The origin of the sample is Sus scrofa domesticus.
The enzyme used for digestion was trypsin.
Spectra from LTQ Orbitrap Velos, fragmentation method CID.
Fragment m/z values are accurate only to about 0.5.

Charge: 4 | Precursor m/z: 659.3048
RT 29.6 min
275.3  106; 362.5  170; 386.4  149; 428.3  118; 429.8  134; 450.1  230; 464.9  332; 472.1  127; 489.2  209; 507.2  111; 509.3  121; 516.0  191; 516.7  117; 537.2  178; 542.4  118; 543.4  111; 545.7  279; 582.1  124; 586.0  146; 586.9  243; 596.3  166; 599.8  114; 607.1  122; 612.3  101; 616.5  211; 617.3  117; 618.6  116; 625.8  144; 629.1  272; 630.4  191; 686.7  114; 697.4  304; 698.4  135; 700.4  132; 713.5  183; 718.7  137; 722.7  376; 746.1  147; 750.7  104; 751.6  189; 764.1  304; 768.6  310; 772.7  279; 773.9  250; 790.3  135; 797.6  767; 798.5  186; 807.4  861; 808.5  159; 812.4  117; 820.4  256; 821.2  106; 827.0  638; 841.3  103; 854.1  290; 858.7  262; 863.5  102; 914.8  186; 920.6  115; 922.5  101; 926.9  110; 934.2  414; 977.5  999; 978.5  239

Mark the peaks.
275.3 (y2), 428.3 (b4-NH3), 464.9 (b8++), 542.4 (b5-H2O), 697.4 (b6), 698.4 (b6 13C), 718.7 (y12++), 722.7 (b13++), 764.1 (b14-H2O++), 768.6 (b7), 797.6 (y14++), 807.4 (y6), 808.5 (y6 13C), 827.0 (y21+++), 854.1 (y15++), 920.6 (y7), 934.2 (y16++), 977.5 (y8), 978.5 (y8 13C)

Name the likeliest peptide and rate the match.
GVC[Carbamidomethyl]KDHAC[Carbamidomethyl]IGTEDTIGIC[Carbamidomethyl]NEEKK (high, 99%)

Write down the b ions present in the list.
b6, b7, b8 and b13.

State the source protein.
Beta-defensin 130-like (LOC110257049, A0A8D1MMU6), residues 36 to 58.

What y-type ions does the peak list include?
y2, y6, y7, y8, y12, y14, y15, y16 and y21.

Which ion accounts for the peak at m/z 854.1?
The signal at m/z 854.1 is annotated y15++: the last 15 residues (IGTEDTIGICNEEKK), charge 2+.